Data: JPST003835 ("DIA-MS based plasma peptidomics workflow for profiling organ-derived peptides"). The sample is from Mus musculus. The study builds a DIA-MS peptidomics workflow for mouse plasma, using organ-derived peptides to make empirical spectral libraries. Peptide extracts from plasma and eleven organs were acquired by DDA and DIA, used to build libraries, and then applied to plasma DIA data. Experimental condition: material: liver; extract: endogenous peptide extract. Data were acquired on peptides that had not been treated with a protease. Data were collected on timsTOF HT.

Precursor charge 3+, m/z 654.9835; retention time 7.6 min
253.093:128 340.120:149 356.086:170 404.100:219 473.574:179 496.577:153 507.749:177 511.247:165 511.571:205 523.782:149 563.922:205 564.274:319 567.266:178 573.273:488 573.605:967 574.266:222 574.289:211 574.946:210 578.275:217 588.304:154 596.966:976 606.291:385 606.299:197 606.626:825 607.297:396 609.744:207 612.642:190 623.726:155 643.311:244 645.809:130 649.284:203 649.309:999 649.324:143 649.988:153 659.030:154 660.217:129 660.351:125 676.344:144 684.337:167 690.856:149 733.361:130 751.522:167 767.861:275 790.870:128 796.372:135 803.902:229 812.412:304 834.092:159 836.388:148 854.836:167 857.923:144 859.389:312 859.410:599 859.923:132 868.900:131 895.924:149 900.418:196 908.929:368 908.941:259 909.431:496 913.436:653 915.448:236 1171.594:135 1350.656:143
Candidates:
- HDSPETSPIRSTHSGQVQ - fairly confident, 90%
Formula: C80H127N27O31
Protein match: Carboxylic ester hydrolase (Ces2g, E9PV38)
Protein's organism: Mus musculus
Neutral mass: 1961.929 Da
Residues whose order the peaks leave open: P4-Q16
Annotated peaks:
y15(2+): 812.412
y17(2+): 913.436
b2: 253.093
b3: 340.120
b16(2+): 859.389
b17(2+): 908.929
y13-NH3(2+): 690.856
y15-NH3(2+): 803.902
b12-H2O(2+): 645.809
b17-NH3(2+): 900.418
precursor-NH3(3+): 649.309
b17(2+) 13C: 909.431